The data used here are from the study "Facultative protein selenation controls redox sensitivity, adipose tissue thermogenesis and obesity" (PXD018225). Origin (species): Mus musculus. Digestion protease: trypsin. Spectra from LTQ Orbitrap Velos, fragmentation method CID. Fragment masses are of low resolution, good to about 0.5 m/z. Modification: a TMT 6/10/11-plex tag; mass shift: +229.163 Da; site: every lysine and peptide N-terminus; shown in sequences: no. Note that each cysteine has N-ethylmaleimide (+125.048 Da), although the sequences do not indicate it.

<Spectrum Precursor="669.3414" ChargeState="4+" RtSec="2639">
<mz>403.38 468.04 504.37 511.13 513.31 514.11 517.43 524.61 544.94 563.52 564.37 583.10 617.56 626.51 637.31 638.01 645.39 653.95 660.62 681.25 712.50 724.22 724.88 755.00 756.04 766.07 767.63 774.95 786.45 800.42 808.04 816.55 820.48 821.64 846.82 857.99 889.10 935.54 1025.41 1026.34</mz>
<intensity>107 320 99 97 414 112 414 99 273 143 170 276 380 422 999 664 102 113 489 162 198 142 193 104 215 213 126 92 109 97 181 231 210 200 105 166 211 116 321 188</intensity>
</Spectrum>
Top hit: VPHLEEVMSPVTTPTDEDVGHR
Est. probability: 99%
Mods: only the fixed ones
Molecular formula: C112[13C]4H185N30[15N]O39S
Bond coverage: 7 of 21
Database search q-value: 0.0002
Protein match: Protein Aster-B (Gramd1b, Q80TI0)
Order not fixed by the main ion series: V1-E5, E6-V7, P10-V11, P14-R22
Fragment matches: [(403.38, "b_5++"), (468.04, "y_4 or b_6++"), (513.31, "y_9++"), (517.43, "b_7++"), (583.10, "y_5 or b_8++"), (626.51, "b_9++"), (712.50, "y_13++ or y_6"), (724.88, "b_11++"), (756.04, "y_14++"), (766.07, "b_12-H2O++"), (774.95, "b_12++"), (816.55, "b_13-H2O++"), (935.54, "y_17++"), (1025.41, "y_9"), (1026.34, "y_9 iso1")]